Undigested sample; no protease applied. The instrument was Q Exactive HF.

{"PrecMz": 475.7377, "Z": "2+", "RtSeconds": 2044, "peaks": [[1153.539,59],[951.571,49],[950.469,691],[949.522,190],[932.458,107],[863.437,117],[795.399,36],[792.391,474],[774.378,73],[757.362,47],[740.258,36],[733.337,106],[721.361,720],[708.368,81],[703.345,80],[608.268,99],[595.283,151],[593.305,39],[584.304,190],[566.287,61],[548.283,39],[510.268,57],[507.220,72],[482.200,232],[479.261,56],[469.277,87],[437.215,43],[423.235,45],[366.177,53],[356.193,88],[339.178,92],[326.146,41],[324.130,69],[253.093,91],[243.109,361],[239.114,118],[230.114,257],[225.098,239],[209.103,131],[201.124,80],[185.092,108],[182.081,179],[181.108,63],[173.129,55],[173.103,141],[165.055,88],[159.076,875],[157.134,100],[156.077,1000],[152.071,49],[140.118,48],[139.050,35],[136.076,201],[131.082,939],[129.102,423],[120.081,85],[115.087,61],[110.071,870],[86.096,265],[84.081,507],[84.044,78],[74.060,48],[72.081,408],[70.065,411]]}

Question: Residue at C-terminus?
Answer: Residue: histidine (H).

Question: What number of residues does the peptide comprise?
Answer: 9 residues long.

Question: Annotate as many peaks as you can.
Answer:
ion	m/z
y1 +H	156.077
y2 +S	243.109
y3 +L	356.193
y4 +I	469.277
y5 +D	584.304
y6 +H	721.361
y8 +AA	863.437
b2 +SA	159.076
b3 +A	230.114
b5 +HD	482.200
b6 +I	595.283
b7 +L	708.368
b8 +S	795.399
y2-18	225.098
a2	131.082
parent	950.469
int(LS-28)	173.129
int(AH-28)	181.108
int(LS)	201.124
int(AH)	209.103
int(HD)	253.093
int(AHD)	324.130
int(HDI)	366.177
int(AHDI)	437.215
int(HDIL)	479.261
Imm-L/I	86.096
Imm-H	110.071

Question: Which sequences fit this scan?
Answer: SAAHDILSH
Certainty: 99%

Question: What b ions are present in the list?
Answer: b2, b3, b5, b6, b7 and b8.